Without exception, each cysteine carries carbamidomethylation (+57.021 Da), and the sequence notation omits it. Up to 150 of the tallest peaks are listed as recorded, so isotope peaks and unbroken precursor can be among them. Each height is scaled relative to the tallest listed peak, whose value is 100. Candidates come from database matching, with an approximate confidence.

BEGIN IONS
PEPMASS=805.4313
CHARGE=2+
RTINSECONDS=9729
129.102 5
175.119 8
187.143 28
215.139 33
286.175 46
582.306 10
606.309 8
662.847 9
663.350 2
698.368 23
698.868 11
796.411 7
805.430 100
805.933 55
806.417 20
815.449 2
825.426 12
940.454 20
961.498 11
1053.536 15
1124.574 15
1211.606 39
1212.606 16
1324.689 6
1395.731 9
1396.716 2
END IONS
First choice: TLALSAIDKDYMLR
Assignment confidence: 99%
Chemical formula: C71H120N18O22S | Error: -4.0 ppm | Intensity explained: 91% | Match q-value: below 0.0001 | Protein: Carbamoyl phosphate synthase large chain (carB, Q88DU6) | Neutral mass: 1608.848 Da | Residues the ladder does not order: T1-L2, K9-D10, Y11-L13
Fragment annotation: y1 175.119 | a2 187.143 | b2 215.139 | b3 286.175 | y4 582.306 | y10(2+) 606.309 | y11(2+) 662.847 | y11(2+) M+1 663.350 | y12(2+) 698.368 | y12(2+) M+1 698.868 | parent(2+) 805.430 | parent(2+) M+1 805.933 | y6 825.426 | y7 940.454 | y8 1053.536 | y9 1124.574 | y10 1211.606 | y10 M+1 1212.606 | y11 1324.689 | y12 1395.731

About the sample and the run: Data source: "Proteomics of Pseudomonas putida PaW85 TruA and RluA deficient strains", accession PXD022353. The sample comes from Pseudomonas putida KT2440. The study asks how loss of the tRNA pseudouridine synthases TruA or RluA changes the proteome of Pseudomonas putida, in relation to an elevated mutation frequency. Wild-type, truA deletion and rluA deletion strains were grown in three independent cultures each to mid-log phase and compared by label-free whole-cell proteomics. Sample conditions: strain: PaW85 (KT2440 isogenic); material: whole cells; genotype: wild type; medium: M9 glucose + casamino acids; time: mid-log phase. The proteins underwent trypsin digestion. The data come from LTQ Orbitrap XL.